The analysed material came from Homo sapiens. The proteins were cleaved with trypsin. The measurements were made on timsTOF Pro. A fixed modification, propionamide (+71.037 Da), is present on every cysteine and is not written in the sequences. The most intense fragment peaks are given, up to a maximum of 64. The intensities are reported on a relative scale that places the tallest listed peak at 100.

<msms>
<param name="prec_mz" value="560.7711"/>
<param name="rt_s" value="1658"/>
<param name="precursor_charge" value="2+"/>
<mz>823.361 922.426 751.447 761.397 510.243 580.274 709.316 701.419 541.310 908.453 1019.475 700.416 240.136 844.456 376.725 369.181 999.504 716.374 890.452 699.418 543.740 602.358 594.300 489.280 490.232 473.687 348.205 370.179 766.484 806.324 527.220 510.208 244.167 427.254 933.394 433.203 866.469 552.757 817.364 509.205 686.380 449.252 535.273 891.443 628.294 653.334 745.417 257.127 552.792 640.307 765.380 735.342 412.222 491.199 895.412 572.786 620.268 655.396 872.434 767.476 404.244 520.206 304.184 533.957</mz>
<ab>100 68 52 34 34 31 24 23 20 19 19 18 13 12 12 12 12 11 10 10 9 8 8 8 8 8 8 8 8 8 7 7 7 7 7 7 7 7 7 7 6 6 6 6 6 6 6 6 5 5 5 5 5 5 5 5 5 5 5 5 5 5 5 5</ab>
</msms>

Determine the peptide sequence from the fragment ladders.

Precursor m/z 560.7711 at 2+ works out to 1119.528 Da neutral mass.

y fragments, read from the C-terminus, starting with one water and one proton (19.018):
y(n) 433.203: +414.185 = a gap that this step does not resolve
y(n) 580.274: +147.071 = F
y(n) 709.316: +129.042 = E
y(n) 823.361: +114.045 = N
y(n) 922.426: +99.065 = V
y(n) 1019.475: +97.049 = P
Remainder from the last y ion to MH+: 101.06 = T

The b series goes from the N-terminus, and its starting value is a proton (1.007):
b(n) 412.222: +411.215 = a gap that this step does not resolve
b(n) 817.364: +405.142 = a gap that this step does not resolve
The gap from the last b ion to the whole peptide (MH+, less water) is 285.16, which corresponds to maybe E + R, or V + W; order not shown

Across the two ladders, b 817.364 to the complement of y 433.203: 129.02 = E

So far the sequence reads TPVNEFE<gap 285.16>, with masses in place of the unread parts.

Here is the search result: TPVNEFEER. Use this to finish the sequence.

285.16: ER, 285.144 by calculation
Whole peptide: calculated 1119.520 Da, measured 1119.528.

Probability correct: 0.99
Peak labels:
- b4, 412.22
- y3, 433.20
- int VNEF, 490.23
- y8(2+), 510.24
- int NEFE, 520.21
- y4, 580.27
- y5, 709.32
- y6-NH3, 806.32
- b7, 817.36
- y6, 823.36
- y7, 922.43
- y8, 1019.48